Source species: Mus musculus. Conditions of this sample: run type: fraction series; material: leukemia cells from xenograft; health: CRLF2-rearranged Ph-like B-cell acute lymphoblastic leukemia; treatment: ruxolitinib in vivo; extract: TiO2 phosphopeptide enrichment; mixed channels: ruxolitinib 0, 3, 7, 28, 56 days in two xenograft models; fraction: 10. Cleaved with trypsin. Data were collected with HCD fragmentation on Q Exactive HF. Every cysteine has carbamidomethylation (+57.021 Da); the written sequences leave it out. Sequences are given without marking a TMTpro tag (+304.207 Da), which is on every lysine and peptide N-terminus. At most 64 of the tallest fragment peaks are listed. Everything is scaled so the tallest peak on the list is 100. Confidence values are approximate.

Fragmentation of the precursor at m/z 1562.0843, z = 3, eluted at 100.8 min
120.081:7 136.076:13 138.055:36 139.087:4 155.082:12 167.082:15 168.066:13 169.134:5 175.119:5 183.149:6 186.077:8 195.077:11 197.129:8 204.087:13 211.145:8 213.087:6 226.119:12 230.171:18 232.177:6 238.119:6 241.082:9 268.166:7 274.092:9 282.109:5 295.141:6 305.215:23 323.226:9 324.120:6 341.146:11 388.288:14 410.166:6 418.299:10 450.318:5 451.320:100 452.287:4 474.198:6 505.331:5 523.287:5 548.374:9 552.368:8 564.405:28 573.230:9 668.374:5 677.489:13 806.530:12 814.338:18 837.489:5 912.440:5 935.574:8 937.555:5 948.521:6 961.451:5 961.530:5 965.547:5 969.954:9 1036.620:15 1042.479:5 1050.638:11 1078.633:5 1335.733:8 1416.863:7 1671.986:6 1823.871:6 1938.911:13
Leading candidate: RTFQQIQEEEDDDYPGSYS[+79.9663]PQDPSAGPLLTEELIK
Probability correct: 55%
Other candidates: RTFQQIQEEEDDDYPGS[+79.9663]YSPQDPSAGPLLTEELIK (confidence 15%); RTFQQIQEEEDDDYPGSY[+79.9663]SPQDPSAGPLLTEELIK (confidence 10%); RTFQQIQEEEDDDY[+79.9663]PGSYSPQDPSAGPLLTEELIK (confidence 5%)
The doubt is over which residue is modified.
Neutral mass: 4683.231 Da
Assignments (first sequence):
451.32  y1+
564.41  y2+
677.49  y3+
806.53  y4+
935.57  y5+
1036.62  y6+
1416.86  y10+
1671.99  y13+
837.49  b4+
965.55  b5+
1078.63  b6+
1335.73  b8+
668.37  b8++
1823.87  b12+
912.44  b12++
1938.91  b13+
969.95  b13++
948.52  b5-NH3+
1042.48  b14-H2O++
937.56  a5+
1050.64  a6+
155.08  internal-PG
183.15  internal-PL-CO
211.15  internal-PL
213.09  internal-DP
226.12  internal-PQ
268.17  internal-GPL
341.15  internal-PQD
523.29  internal-PSAGPL
120.08  imm F
136.08  imm Y
305.22  tag ion